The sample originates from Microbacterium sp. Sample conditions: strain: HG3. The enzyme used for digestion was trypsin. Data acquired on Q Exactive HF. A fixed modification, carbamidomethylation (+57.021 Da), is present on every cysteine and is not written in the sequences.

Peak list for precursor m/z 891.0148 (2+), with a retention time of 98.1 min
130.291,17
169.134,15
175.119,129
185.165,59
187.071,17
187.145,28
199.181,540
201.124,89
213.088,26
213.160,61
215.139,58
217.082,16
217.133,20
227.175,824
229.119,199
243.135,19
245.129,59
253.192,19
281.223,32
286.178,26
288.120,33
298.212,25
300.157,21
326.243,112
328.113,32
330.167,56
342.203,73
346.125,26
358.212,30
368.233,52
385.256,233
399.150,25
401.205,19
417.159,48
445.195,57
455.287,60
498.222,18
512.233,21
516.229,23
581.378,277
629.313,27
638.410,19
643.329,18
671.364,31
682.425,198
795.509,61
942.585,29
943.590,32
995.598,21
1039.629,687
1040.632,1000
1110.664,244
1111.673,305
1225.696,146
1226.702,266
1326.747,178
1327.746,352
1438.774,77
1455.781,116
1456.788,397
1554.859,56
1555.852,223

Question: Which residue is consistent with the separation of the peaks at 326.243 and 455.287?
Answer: The spacing of 129.044 matches glutamate (E), whose residue mass is 129.043.

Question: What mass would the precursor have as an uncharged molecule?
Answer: Using (m/z − 1.00728) × 2, the mass is 1780.015 Da.

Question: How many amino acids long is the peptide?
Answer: It contains 16 residues.

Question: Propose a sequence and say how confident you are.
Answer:
#1 ILVETDAPFLTPVPLR - confident

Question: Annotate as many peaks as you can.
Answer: 175.119: y1+, 385.256: y3+, 581.378: y5+, 682.425: y6+, 795.509: y7+, 942.585: y8+, 1039.629: y9+, 1110.664: y10+, 1225.696: y11+, 1326.747: y12+, 1455.781: y13+, 1554.859: y14+, 227.175: b2+, 326.243: b3+, 455.287: b4+, 671.364: b6+, 368.233: y3-NH3+, 199.181: a2+, 185.165: int. LV-CO, 187.071: int. DA, 187.145: int. LT-CO, 201.124: int. VE-CO, 213.160: int. LV, 215.139: int. LT, 217.082: int. TD, 217.133: int. PF-CO, 229.119: int. VE, 245.129: int. PF, 288.120: int. TDA, 328.113: int. ETD-H2O, 330.167: int. VET, 342.203: int. LVE, 346.125: int. ETD, 358.212: int. PFL, 417.159: int. ETDA, 445.195: int. VETD, 943.590: y8+ M+1, 1111.673: y10+ M+1

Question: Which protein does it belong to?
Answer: TatD family hydrolase (PWF71_11905, A0AAJ5SHN1, Microbacterium maritypicum), residues 233 to 248 (not unique: other genes encoding it, 1).

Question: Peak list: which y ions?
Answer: y1, y3, y5, y6, y7, y8, y9, y10, y11, y12, y13 and y14.

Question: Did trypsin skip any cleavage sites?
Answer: None.